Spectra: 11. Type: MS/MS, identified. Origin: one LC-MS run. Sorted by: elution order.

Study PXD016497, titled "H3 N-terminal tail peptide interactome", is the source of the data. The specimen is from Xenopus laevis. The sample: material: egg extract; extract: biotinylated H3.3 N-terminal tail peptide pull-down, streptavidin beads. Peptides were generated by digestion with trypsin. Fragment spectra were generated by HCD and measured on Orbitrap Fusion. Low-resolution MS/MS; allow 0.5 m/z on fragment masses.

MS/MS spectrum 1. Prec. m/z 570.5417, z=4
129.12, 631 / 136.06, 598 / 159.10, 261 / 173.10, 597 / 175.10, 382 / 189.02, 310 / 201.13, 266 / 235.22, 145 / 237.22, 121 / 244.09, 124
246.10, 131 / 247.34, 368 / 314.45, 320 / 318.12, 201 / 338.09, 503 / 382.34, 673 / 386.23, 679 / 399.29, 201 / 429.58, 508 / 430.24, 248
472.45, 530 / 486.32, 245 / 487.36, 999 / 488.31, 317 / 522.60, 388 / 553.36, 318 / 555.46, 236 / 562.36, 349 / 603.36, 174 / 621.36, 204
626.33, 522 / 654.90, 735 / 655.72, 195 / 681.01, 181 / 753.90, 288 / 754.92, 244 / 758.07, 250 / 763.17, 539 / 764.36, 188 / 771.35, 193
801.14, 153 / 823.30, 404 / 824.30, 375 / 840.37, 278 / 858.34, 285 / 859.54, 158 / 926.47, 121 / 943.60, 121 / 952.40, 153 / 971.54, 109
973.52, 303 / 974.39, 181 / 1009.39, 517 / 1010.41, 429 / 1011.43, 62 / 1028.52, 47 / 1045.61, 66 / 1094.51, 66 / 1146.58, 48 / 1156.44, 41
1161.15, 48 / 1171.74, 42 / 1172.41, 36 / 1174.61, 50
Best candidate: HRNTFDSIYTAPLHGGLHSR (secure)
Modifications: none | Formula: C100H151N33O29 | Mass error: +0.9 ppm | Bonds covered: 10 of 19 | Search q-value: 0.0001
Peaks accounted for: y1 175.10 | y3 399.29 | y6 626.33 | y7 763.17 | y9 973.52 | y9++ 487.36 | y10++ 522.60 | y12++ 654.90 | b6 771.35 | b6++ 386.23 | b7 858.34 | b7++ 429.58 | b8 971.54 | b8++ 486.32 | b18++ 1009.39 | y2-H2O 244.09 | b7-H2O 840.37 | Imm-Y 136.06 | y7 iso1 764.36 | b7 iso1 859.54 | y9 iso1 974.39

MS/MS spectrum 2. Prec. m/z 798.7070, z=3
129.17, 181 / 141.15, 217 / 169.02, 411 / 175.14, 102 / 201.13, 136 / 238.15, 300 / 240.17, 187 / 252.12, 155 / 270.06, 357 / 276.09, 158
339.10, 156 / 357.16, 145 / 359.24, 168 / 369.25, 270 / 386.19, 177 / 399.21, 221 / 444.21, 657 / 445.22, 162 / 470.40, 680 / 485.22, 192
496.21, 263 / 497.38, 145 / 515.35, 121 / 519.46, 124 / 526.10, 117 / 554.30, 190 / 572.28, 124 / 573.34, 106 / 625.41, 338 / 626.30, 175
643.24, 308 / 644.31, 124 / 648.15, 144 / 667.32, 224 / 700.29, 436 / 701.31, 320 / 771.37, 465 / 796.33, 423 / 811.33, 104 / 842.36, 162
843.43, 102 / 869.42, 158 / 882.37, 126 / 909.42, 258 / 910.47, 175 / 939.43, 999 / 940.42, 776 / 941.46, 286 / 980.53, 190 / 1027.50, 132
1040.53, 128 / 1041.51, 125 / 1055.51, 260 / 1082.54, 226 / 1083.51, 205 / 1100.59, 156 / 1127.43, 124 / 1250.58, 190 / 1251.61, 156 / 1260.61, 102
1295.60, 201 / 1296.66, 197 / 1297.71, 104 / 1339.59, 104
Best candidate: REIPEDESVTEEAIENYNTR (secure)
Modifications: none | Formula: C99H156N28O41 | Mass error: +0.4 ppm | Bonds covered: 12 of 19 | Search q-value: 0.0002
Peaks accounted for: y1 175.14 | y2 276.09 | y5 667.32 | y6 796.33 | y7 909.42 | y8 980.53 | y11 1339.59 | b3 399.21 | b4 496.21 | b5 625.41 | b7 869.42 | b9 1055.51 | b11++ 643.24 | b8-NH3 939.43 | a1 129.17 | a9 1027.50 | b5 iso1 626.30 | y7 iso1 910.47

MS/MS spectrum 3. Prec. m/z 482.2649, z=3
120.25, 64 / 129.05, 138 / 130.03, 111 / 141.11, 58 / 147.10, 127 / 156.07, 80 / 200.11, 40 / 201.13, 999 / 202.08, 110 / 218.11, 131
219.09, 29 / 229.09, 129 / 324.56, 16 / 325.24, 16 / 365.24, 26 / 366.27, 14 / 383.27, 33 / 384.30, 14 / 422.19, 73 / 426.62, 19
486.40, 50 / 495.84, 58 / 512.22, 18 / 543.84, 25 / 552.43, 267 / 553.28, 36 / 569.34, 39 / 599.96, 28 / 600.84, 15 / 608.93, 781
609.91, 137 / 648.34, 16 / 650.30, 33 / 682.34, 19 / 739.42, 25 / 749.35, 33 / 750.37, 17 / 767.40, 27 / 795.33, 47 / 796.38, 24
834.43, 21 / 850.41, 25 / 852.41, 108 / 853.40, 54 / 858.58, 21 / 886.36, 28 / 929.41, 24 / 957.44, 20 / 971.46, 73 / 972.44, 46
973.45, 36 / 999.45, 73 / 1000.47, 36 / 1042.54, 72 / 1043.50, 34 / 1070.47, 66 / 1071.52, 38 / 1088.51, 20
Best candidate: DILLREGPEGFAK (secure)
Modifications: none | Formula: C65H105N17O20 | Mass error: +0.5 ppm | Bonds covered: 9 of 12 | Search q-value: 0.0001
Peaks accounted for: y1 147.10 | y2 218.11 | y3 365.24 | y4 422.19 | y6 648.34 | y8 834.43 | y9++ 495.84 | y10++ 552.43 | y11++ 608.93 | b2 229.09 | y1-H2O 129.05 | y2-H2O 200.11 | a2 201.13 | Imm-F 120.25

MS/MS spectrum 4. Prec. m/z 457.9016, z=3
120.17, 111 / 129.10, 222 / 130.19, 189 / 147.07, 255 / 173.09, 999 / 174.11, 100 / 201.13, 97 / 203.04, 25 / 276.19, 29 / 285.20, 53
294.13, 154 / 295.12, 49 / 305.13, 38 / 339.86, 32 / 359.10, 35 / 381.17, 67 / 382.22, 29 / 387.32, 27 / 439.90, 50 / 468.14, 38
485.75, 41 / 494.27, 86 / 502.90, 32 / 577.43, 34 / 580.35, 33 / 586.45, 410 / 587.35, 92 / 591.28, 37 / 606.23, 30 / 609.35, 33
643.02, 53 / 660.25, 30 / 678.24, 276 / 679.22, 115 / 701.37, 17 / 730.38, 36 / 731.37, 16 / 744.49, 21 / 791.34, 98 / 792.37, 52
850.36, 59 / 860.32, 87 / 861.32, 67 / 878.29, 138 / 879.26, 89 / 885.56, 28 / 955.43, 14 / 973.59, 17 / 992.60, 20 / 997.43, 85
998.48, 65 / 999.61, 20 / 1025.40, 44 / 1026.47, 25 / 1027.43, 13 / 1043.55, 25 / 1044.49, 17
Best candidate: SLSDRGFDLSFK (secure)
Modifications: none | Formula: C61H94N16O20 | Mass error: -0.0 ppm | Bonds covered: 8 of 11 | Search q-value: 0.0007
Peaks accounted for: y1 147.07 | y2 294.13 | y3 381.17 | y4 494.27 | y5 609.35 | y5++ 305.13 | y8++ 485.75 | y10++ 586.45 | y11++ 643.02 | b2 201.13 | b8 878.29 | b8++ 439.90 | y1-H2O 129.10 | y2-H2O 276.19 | y5-H2O 591.28 | b8-H2O 860.32 | a2 173.09 | Imm-F 120.17 | b8 iso1 879.26

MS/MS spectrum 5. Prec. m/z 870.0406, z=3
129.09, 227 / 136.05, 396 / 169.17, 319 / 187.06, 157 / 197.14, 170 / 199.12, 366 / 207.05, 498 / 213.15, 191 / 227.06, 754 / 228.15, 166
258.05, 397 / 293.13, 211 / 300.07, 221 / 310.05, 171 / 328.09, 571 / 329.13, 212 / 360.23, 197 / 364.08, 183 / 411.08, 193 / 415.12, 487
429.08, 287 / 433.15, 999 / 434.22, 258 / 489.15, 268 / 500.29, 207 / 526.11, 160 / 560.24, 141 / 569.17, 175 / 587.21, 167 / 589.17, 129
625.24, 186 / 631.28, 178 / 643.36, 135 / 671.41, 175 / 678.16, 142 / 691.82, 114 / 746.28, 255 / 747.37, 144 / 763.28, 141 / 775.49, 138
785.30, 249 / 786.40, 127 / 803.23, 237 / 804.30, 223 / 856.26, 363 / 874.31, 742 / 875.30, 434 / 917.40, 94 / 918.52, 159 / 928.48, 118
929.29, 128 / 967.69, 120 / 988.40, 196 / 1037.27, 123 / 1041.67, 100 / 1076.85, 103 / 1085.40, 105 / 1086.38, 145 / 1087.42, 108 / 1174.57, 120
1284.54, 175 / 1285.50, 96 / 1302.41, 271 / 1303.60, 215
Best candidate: AADVTESEAPDSEPVYEAADQPETS (probable)
Modifications: none | Formula: C108H162N26O49 | Mass error: +0.6 ppm | Bonds covered: 7 of 24 | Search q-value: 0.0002
Peaks accounted for: y2 207.05 | y4 433.15 | b3 258.05 | b8 803.23 | b9 874.31 | b11 1086.38 | b13 1302.41 | y4-H2O 415.12 | y9-H2O 929.29 | b6-H2O 569.17 | b8-H2O 785.30 | b9-H2O 856.26 | b6 or b12++ 587.21 | Imm-Y 136.05 | y4 iso1 434.22 | b8-H2O iso1 786.40 | b9 iso1 875.30 | b11 iso1 1087.42 | b13 iso1 1303.60

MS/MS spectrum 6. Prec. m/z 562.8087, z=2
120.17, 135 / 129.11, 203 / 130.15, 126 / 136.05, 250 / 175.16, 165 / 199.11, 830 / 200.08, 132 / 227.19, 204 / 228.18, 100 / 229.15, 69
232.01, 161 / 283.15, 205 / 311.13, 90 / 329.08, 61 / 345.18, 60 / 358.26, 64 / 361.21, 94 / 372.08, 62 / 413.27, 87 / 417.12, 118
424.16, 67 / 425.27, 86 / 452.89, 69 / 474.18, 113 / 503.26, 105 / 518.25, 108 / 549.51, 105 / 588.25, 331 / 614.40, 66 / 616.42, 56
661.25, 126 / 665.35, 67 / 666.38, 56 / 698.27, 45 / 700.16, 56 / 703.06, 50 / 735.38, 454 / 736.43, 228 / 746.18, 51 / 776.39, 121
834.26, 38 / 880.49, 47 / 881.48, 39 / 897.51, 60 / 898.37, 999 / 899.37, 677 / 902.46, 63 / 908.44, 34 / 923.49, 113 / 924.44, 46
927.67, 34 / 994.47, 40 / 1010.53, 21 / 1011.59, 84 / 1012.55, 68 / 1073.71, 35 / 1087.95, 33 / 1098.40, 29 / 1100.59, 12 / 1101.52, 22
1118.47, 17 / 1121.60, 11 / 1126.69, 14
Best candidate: LIYFNLEGR (secure)
Modifications: none | Formula: C53H81N13O14 | Mass error: +0.2 ppm | Bonds covered: 8 of 8 | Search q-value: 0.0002
Peaks accounted for: y1 175.16 | y2 232.01 | y3 361.21 | y4 474.18 | y5 588.25 | y6 735.38 | y7 898.37 | y8 1011.59 | b2 227.19 | y7-H2O 880.49 | y8-NH3 994.47 | b3-H2O 372.08 | a2 199.11 | Imm-F 120.17 | Imm-Y 136.05 | y6 iso1 736.43 | y7 iso1 899.37 | y8 iso1 1012.55

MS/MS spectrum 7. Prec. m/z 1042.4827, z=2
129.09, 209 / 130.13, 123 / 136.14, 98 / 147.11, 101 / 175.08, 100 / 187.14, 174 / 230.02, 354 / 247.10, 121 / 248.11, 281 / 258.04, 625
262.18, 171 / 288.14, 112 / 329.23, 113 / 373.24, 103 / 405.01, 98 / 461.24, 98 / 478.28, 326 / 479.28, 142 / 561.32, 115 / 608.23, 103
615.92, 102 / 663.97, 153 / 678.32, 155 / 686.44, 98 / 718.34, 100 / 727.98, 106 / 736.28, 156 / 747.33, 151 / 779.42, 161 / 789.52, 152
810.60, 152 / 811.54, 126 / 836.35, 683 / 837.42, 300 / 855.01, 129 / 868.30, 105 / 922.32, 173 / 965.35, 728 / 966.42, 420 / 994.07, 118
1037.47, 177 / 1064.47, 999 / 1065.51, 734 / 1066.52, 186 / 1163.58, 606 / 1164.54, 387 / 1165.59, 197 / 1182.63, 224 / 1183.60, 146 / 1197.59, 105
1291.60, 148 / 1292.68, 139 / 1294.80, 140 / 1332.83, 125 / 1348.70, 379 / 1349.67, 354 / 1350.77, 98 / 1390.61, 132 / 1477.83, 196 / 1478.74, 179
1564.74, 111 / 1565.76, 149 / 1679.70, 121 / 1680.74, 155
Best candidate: AWFDSEGQVVEGTSISESR (secure)
Modifications: none | Formula: C89H134N24O34 | Mass error: +0.7 ppm | Bonds covered: 15 of 18 | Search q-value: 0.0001
Peaks accounted for: y1 175.08 | y2 262.18 | y4 478.28 | y6 678.32 | y7 779.42 | y8 836.35 | y9 965.35 | y10 1064.47 | y11 1163.58 | y12 1291.60 | y13 1348.70 | y14 1477.83 | y15 1564.74 | y16 1679.70 | b2 258.04 | b3 405.01 | b6 736.28 | y3-H2O 373.24 | y4-NH3 461.24 | b6-H2O 718.34 | a2 230.02 | y4 iso1 479.28 | y8 iso1 837.42 | y9 iso1 966.42 | y10 iso1 1065.51 | y11 iso1 1164.54 | y12 iso1 1292.68 | y13 iso1 1349.67 | y14 iso1 1478.74 | y16 iso1 1680.74

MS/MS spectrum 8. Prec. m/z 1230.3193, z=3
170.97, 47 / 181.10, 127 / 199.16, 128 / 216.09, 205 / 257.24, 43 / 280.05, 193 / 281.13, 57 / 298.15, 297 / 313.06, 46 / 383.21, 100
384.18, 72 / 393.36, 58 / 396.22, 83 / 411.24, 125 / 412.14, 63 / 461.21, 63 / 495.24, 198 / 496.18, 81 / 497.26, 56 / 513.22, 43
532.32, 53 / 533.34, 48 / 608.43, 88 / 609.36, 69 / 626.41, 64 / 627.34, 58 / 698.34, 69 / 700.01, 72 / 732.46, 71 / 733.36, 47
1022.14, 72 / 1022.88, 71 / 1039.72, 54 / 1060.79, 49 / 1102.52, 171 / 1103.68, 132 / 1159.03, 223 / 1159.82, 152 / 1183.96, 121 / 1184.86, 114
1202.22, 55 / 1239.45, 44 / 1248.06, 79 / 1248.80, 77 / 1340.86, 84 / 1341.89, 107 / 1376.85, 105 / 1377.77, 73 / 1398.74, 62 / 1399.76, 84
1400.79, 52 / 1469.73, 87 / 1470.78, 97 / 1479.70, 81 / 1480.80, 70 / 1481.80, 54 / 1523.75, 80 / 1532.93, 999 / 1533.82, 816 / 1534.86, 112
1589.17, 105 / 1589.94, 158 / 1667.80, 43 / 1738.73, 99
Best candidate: SQPTVLPSQASVQPNRPFAVDAPQAPSSVSIASVQK (probable)
Modifications: none | Formula: C161H262N46O53 | Mass error: +3.8 ppm | Bonds covered: 12 of 35 | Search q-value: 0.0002
Peaks accounted for: y4 461.21 | y5 532.32 | y7 732.46 | y11 1102.52 | y14 1398.74 | y14++ 700.01 | y15 1469.73 | y23++ 1183.96 | y26++ 1340.86 | y30+++ 1022.14 | y31++ 1589.17 | y34+++ 1159.03 | b2 216.09 | b3 313.06 | b5 513.22 | b6 626.41 | b29++ 1479.70 | b2-NH3 199.16 | b4-H2O 396.22 | b5-H2O 495.24 | b6-H2O 608.43 | y30-NH3++ or y30-H2O++ 1523.75 | b5-H2O iso1 496.18 | y11 iso1 1103.68

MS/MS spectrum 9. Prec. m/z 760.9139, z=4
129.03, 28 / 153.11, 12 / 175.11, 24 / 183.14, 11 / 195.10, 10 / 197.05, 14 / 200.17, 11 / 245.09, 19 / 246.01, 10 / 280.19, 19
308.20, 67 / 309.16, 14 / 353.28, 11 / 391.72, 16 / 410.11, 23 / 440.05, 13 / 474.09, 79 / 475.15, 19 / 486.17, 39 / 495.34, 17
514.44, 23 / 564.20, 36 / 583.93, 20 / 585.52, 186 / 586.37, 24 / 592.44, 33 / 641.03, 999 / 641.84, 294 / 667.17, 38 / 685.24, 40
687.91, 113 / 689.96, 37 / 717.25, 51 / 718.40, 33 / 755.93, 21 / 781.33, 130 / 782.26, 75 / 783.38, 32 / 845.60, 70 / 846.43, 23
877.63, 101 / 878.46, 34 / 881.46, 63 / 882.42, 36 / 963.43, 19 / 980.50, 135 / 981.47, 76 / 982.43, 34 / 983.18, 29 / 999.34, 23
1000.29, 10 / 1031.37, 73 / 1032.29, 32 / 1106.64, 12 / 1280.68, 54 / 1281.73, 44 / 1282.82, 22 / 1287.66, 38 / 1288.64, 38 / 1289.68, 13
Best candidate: AKPSSVDPVVPPIPM[+15.9949]NDPPPGFRDILLR (probable)
Modifications: oxidation on M15 | Formula: C138H222N36O39S | Mass error: +1.6 ppm | Bonds covered: 8 of 27 | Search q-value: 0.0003
Peaks accounted for: y1 175.11 | y4 514.44 | y10++ 592.44 | y11 1280.68 | y11++ 641.03 | y15++ 877.63 | y15+++ 585.52 | y18+++ 687.91 | b7 685.24 | b9 881.46 | b10 980.50 | b13 1287.66 | b9 iso1 882.42 | b10 iso1 981.47 | y11 iso1 1281.73 | b13 iso1 1288.64

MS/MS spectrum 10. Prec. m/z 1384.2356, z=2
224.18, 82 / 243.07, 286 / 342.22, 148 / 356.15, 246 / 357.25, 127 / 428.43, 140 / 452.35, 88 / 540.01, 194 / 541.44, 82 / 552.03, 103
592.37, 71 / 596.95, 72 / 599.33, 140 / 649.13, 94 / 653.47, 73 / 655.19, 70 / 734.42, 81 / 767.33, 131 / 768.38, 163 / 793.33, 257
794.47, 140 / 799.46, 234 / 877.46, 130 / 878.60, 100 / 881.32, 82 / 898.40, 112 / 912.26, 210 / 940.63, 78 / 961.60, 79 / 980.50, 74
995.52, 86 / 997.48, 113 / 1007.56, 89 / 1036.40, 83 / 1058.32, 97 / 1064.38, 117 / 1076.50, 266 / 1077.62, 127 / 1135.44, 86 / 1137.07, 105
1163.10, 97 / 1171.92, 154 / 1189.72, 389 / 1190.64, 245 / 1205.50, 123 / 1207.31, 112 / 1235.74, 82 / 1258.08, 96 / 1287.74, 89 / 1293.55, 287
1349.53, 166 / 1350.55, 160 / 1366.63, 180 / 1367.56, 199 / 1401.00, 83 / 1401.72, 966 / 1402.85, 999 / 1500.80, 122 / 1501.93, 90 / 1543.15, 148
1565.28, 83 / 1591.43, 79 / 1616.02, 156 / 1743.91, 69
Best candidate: NQIIANNGSIQNVPDIPADLKELYK (probable)
Modifications: none | Formula: C122H199N33O40 | Mass error: +0.5 ppm | Bonds covered: 9 of 24 | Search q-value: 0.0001
Peaks accounted for: y6 793.33 | y9 1076.50 | y10 1189.72 | y12 1401.72 | y13 1500.80 | b2 243.07 | b3 356.15 | b7 768.38 | b9 912.26 | b13 1366.63 | y8-H2O 961.60 | b10-H2O 1007.56 | b11-H2O 1135.44 | b13-NH3 1349.53 | a10 997.48 | y6 iso1 794.47 | y9 iso1 1077.62 | y10 iso1 1190.64 | b13-NH3 iso1 1350.55 | y12 iso1 1402.85 | y13 iso1 1501.93

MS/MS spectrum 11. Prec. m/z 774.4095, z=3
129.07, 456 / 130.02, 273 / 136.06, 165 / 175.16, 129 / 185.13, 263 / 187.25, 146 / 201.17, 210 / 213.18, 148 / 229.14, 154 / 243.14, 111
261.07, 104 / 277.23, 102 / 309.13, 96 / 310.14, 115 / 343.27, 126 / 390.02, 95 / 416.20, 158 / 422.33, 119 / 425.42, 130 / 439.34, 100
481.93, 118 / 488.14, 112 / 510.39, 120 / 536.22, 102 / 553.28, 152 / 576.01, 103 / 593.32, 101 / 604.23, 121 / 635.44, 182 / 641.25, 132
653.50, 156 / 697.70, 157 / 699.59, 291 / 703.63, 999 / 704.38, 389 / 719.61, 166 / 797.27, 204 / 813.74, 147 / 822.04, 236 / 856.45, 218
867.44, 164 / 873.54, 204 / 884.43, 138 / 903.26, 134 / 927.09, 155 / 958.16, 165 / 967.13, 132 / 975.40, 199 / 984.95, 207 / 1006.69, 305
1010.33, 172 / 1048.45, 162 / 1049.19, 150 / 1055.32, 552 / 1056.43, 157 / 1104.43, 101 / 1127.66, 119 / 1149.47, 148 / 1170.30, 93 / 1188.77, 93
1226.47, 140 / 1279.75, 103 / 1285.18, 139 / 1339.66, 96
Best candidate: IVPPDLFAELCQQSVQHLQR (secure)
Modifications: none | Formula: C103H165N29O30S | Mass error: +3.0 ppm | Bonds covered: 12 of 19 | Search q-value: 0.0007
Peaks accounted for: y1 175.16 | y3 416.20 | y4 553.28 | y4++ 277.23 | y7 867.44 | y10 1226.47 | y11 1339.66 | y16++ 958.16 | y17++ 1006.69 | y18++ 1055.32 | y18+++ 703.63 | y19++ 1104.43 | b2 213.18 | b3 310.14 | b6 635.44 | b18++ 1010.33 | y4-NH3 536.22 | a2 185.13